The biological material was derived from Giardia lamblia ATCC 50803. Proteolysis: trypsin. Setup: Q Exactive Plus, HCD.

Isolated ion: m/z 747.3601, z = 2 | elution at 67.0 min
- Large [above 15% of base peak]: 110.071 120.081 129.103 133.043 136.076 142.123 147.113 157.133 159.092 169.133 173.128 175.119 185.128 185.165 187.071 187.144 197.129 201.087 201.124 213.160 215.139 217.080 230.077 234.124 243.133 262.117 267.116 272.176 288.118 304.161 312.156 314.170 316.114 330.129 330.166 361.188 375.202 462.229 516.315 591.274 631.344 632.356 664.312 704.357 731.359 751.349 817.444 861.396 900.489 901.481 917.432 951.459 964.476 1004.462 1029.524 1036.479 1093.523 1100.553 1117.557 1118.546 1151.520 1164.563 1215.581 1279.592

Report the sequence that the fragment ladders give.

The precursor appears at m/z 747.3601 with charge 2+; its neutral mass is 1492.706 Da.

Starting from water plus a proton (19.018), the y series reads from the C-terminus:
y1 175.119: +156.101 = R
y2 304.161: +129.042 = E
y3 361.188: +57.027 = G
y4 462.229: +101.041 = T
y5 591.274: +129.045 = E
y6 704.357: +113.083 = L/I
y7 817.444: +113.087 = L/I
y8 964.476: +147.032 = M(+15.99)
y9 1093.523: +129.047 = E
y10 1164.563: +71.040 = A
y11 1279.592: +115.029 = D
MH+ - last y ion: 214.12 = a gap (could be L/I + T, in either order)

The b series goes from the N-terminus, and its starting value is a proton (1.007):
b2 215.139: +214.132 = a gap (could be L/I + T, in either order)
b3 330.166: +115.027 = D

The steps fix <214.132>DAEM[+15.9949]LLETGER, where a mass stands for residues that they leave open. L is written for L/I.

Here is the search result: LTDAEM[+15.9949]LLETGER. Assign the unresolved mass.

Gap 214.132 -> LT (214.132)
The peptide's calculated mass is 1492.708 Da.

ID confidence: 99%
Identified fragments: y1 = 175.12, a2 = 187.14, b2-H2O = 197.13, b2 = 215.14, internal-TDA = 288.12, y2 = 304.16, b3-H2O = 312.16, internal-DAE = 316.11, b3 = 330.17, y3 = 361.19, y4 = 462.23, y5 = 591.27, y6 = 704.36, y7 = 817.44, y8 = 964.48, y9-CH4SO = 1029.52, y9 = 1093.52, y10-CH4SO = 1100.55, y10 = 1164.56, y11-CH4SO = 1215.58, y11 = 1279.59